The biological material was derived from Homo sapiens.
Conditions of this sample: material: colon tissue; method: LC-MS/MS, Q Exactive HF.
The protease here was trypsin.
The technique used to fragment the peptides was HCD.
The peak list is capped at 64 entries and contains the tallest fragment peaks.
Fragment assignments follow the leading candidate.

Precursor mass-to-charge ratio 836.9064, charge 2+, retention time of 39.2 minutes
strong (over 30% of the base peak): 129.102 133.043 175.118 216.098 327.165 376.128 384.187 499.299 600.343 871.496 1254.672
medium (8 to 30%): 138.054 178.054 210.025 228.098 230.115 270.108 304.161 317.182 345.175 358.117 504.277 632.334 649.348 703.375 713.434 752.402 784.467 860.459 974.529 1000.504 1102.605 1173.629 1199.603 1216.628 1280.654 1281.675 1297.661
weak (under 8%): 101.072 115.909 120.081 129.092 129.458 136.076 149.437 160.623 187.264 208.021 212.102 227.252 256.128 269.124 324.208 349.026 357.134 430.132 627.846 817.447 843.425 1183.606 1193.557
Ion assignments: y1 +R (175.118) | y5 (499.299) | y6 +T (600.343) | y7 +I (713.434) | y8 +A (784.467) | y9 +S (871.496) | y13(2+) (649.348) | b2 +NT (216.098) | b3 +C[Carbamidomethyl] (376.128) | y12-17 (1183.606) | y13-17 (1280.654) | b3-18 (358.117) | int PGG (212.102) | int TPG (256.128) | int PGD (270.108) | imm C(cam) (133.043)
Proposed peptide: NTC[Carbamidomethyl]PGDR[Deamidated]SAITPGGLR
Probability: 0.99
Mods: carbamidomethylation on C3 and citrullination on R7; Error: -1.0 ppm; Matched intensity: 49%; Observed mass: 1671.798 Da; Residues the ladder does not order: N1-T2, P4-R7, P12-L15